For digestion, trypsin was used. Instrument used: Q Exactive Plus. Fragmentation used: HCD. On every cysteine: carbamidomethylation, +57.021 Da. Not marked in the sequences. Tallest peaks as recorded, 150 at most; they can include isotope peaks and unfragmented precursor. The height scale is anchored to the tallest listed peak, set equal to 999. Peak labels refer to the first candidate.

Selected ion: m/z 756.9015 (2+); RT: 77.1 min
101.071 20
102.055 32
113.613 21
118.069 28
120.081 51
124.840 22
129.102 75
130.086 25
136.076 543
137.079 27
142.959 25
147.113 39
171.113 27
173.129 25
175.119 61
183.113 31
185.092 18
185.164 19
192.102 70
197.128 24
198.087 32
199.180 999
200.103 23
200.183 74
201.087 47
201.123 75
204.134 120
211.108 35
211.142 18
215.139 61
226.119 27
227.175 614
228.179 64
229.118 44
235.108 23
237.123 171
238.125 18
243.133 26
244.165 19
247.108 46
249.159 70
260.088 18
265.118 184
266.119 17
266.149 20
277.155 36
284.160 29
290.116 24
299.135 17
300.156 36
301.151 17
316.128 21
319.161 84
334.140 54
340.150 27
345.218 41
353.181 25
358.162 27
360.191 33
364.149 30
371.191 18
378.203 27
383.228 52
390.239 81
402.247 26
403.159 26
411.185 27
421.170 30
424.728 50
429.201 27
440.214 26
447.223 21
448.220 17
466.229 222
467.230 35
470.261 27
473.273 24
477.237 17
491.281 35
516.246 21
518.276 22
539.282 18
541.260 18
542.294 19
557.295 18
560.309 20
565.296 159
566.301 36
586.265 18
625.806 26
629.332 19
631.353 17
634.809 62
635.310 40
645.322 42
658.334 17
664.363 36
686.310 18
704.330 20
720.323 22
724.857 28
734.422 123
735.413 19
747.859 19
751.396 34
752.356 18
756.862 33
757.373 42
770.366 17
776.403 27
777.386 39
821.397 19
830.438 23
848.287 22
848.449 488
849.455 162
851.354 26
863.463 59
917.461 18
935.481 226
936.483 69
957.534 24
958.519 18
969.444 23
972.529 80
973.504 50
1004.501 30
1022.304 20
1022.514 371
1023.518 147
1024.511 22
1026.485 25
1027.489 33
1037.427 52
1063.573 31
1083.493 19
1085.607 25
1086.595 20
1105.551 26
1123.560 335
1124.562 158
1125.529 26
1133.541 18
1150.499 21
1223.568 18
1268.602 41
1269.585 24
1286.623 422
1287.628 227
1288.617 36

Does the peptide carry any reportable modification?
Modifications to report: none.

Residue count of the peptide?
Residues: 14.

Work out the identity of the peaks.
- y1 +K, 147.113
- y2 +G, 204.134
- y3 +D, 319.161
- y4 +F, 466.229
- y5 +V, 565.296
- y6 +V, 664.363
- y7 +S, 751.396
- y8 +P, 848.449
- y8(2+), 424.728
- y9 +S, 935.481
- y10 +S, 1022.514
- y11 +T, 1123.560
- y12 +Y, 1286.623
- b2 +LI, 227.175
- b3 +Y, 390.239
- b4 +T, 491.281
- y1-18, 129.102
- y1-17, 130.086
- y3-18, 301.151
- y4-18, 448.220
- y8-18, 830.438
- y10-18, 1004.501
- y11-18, 1105.551
- y12-18, 1268.602
- y12-17, 1269.585
- y12-18(2+), 634.809
- b4-18, 473.273
- b5-18, 560.309
- a2, 199.180
- int. SP, 185.092
- int. YT-28, 237.123
- int. YT-18, 247.108
- int. IY-28, 249.159
- int. YT, 265.118
- int. PSV-18, 266.149
- int. IY, 277.155
- int. PSV, 284.160
- int. IYT-18, 360.191
- int. SPSV, 371.191
- int. IYT, 378.203
- int. PSVV, 383.228
- int. PSVVFD, 645.322
- F immonium, 120.081
- Y immonium, 136.076
- Y immonium isotope, 137.079
- a2 isotope, 200.183
- b2 isotope, 228.179
- int. YT-28 isotope, 238.125
- int. YT isotope, 266.119
- y4 isotope, 467.230
- y5 isotope, 566.301
- y12-18(2+) isotope, 635.310
- y8 isotope, 849.455
- y9 isotope, 936.483
- y10 isotope, 1023.518
- y11 isotope, 1124.562
- y12 isotope, 1287.628

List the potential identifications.
LIYTSSPSVVFDGK [0.99]

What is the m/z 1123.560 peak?
The m/z 1123.560 peak is y11, meaning the last 11 residues (TSSPSVVFDGK), charge 1+.

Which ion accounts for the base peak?
Ion: a2. m/z: 199.180. Corresponds to the first 2 residues (LI), charge 1+, minus CO.

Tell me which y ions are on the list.
y1, y2, y3, y4, y5, y6, y7, y8, y9, y10, y11 and y12.